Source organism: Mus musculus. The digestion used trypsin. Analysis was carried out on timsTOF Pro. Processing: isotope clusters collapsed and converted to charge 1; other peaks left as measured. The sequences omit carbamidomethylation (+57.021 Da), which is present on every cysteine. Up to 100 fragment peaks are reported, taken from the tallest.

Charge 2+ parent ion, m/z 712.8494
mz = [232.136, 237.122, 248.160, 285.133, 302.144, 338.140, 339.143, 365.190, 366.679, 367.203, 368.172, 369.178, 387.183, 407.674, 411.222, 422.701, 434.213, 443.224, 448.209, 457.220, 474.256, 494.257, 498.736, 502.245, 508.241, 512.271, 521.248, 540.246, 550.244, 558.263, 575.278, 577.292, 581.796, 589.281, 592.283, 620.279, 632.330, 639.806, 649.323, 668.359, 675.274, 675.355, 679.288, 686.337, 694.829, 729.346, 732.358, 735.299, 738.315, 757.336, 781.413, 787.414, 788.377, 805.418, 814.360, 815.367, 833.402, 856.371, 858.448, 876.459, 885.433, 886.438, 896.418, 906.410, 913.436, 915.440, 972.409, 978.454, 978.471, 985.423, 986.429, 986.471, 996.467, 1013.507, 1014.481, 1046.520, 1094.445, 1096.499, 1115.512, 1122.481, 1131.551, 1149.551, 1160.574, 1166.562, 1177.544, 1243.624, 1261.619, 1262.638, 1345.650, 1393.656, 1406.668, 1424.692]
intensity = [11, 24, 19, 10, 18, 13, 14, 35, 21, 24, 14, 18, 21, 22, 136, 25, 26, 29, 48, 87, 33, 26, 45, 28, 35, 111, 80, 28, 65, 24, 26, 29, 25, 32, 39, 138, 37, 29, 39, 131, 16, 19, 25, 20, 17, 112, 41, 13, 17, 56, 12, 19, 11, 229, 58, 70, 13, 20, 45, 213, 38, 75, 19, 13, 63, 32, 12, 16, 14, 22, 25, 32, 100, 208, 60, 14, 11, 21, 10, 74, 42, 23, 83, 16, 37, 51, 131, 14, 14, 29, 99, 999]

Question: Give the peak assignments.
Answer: 248.160 y2; 411.222 y3; 512.271 y4; 668.359 y6; 805.418 y7; 876.459 y8; 1013.507 y9; 1160.574 y10; 1261.619 y11; 620.279 b5; 757.336 b6; 814.360 b7; 913.436 b8; 457.220 b8^2; 1014.481 b9; 1177.544 b10; 589.281 b10^2; 639.806 b11^2; 494.257 y4-18; 787.414 y7-18; 858.448 y8-18; 1243.624 y11-18; 448.209 b8-18^2; 996.467 b9-18; 498.736 b9-18^2; 237.122 a2; 592.283 a5; 729.346 a6; 885.433 a8; 1149.551 a10; 1424.692 p; 285.133 int(FH); 365.190 int(AHGV)

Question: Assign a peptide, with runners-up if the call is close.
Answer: {"YTFHAHGVTYTK": "99%"}

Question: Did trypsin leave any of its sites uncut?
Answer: Zero missed sites.